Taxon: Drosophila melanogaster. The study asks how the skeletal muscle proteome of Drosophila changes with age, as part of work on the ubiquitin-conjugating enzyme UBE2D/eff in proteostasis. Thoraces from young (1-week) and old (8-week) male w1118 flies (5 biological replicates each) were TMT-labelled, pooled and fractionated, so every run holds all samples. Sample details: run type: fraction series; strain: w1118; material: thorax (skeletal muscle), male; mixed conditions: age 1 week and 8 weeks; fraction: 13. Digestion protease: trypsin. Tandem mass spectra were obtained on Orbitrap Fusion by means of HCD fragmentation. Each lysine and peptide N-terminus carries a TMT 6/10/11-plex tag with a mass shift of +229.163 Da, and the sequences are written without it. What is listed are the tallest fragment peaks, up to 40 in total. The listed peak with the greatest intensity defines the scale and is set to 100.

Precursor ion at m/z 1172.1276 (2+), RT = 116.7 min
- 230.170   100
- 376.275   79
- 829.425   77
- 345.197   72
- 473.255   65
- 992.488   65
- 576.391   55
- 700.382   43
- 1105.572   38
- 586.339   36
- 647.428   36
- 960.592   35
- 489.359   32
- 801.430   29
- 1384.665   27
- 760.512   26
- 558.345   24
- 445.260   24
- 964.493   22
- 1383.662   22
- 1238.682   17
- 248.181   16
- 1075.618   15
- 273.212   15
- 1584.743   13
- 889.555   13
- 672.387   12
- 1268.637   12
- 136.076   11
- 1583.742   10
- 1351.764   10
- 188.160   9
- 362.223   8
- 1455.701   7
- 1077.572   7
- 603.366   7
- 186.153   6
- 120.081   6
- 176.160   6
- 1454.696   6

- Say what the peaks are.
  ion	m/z
y1 +K	376.275
y2 +L	489.359
y3 +S	576.391
y4 +A	647.428
y5 +L	760.512
y6 +E	889.555
y7 +A	960.592
y8 +D	1075.618
y9 +Y	1238.682
y10 +L	1351.764
b1 +D	345.197
b2 +Q	473.255
b3 +L	586.339
b4 +N	700.382
b5 +E	829.425
b6 +Y	992.488
b7 +L	1105.572
b8 +Y	1268.637
b9 +D	1383.662
b10 +A	1454.696
b11 +E	1583.742
a2	445.260
a3	558.345
a4	672.387
a5	801.430
a6	964.493
a7	1077.572
imm(Y)	136.076
intact tag	230.170
b9+i	1384.665
b10+i	1455.701
b11+i	1584.743

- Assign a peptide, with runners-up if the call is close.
  1. DQLNEYLYDAELASLK: 99%

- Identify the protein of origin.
  Insulin-degrading enzyme (Ide, P22817), residues 575 to 590.